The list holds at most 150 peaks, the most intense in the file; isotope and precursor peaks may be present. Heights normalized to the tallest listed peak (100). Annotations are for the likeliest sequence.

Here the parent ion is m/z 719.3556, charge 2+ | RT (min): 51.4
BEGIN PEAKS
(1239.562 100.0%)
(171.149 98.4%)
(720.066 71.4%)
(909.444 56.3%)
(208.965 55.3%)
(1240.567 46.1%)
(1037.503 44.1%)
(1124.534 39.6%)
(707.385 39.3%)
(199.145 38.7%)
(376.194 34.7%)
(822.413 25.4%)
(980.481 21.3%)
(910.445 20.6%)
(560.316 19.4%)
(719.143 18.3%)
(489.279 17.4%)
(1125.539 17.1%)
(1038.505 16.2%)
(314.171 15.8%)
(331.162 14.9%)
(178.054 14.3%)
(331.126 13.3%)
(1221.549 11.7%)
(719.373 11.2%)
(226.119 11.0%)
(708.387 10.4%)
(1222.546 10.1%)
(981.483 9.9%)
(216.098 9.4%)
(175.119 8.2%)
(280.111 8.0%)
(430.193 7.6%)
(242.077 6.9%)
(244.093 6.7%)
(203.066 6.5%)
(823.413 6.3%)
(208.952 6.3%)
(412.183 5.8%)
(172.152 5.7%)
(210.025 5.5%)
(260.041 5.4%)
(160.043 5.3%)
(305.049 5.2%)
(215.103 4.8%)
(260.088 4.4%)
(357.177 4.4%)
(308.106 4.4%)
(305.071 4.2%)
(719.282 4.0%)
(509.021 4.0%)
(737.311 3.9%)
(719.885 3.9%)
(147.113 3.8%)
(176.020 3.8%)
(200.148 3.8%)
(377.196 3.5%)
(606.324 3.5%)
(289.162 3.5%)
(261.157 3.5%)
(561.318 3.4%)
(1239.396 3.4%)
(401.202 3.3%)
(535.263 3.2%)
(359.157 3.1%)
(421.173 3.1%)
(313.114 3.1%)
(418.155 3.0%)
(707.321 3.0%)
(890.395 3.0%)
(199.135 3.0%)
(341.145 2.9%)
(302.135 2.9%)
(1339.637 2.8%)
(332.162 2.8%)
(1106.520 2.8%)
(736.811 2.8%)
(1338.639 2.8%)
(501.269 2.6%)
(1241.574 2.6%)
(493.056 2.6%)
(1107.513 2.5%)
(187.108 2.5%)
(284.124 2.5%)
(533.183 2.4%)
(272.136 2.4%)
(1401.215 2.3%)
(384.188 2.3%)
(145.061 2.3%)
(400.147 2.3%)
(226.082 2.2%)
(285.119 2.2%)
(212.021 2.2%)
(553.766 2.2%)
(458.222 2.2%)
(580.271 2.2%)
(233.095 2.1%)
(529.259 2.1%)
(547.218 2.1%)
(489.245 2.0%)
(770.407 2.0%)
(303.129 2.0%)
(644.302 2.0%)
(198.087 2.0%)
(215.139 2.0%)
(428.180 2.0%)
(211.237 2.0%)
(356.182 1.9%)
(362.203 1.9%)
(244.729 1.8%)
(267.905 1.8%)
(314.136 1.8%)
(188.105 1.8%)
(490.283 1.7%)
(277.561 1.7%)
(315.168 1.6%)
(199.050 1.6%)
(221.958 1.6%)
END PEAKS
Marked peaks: 145.06 internal-SG | 171.15 a2 | 172.15 a2 iso1 | 175.12 y1 | 187.11 internal-VD-CO | 198.09 internal-SGA-H2O | 199.15 b2 | 200.15 b2 iso1 | 203.07 internal-DS | 215.10 internal-VD | 216.10 internal-SGA | 242.08 internal-DSG-H2O | 260.09 internal-DSG | 272.14 y2-NH3 | 284.12 internal-VDS-H2O | 289.16 y2 | 302.14 internal-VDS | 303.13 internal-SGAS | 314.17 b3 | 315.17 internal-ISN | 331.13 internal-DSGA | 359.16 internal-VDSG | 376.19 y3 | 377.20 y3 iso1 | 401.20 b4 | 421.17 internal-ASDF | 458.22 b5 | 489.28 y4 | 490.28 y4 iso1 | 501.27 a6 | 529.26 b6 | 553.77 y11-H2O++ | 560.32 y5 | 561.32 y5 iso1 | 707.39 y6 | 708.39 y6 iso1 | 822.41 y7 | 823.41 y7 iso1 | 909.44 y8 | 910.45 y8 iso1 | 980.48 y9 | 981.48 y9 iso1 | 1037.50 y10 | 1038.51 y10 iso1 | 1106.52 y11-H2O | 1124.53 y11 | 1125.54 y11 iso1 | 1221.55 y12-H2O | 1222.55 y12-H2O iso1 | 1239.56 y12 | 1240.57 y12 iso1 | 1241.57 y12 iso2 | 1338.64 y13 | 1339.64 y13 iso1
Interpretation: VVDSGASDFAISNR
ID confidence: almost certain
Molecular formula: C60H96N18O23; Theoretical neutral mass: 1436.6896 Da; Intensity explained: 68%; Backbone bonds with an ion: 13 of 13; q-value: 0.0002; Residues the ladder does not order: none

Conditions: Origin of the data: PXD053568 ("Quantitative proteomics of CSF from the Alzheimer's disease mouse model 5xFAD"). Sample from Mus musculus. Experimental condition: material: cerebrospinal fluid. Digested with trypsin. Fragmentation: HCD; instrument: Q Exactive HF.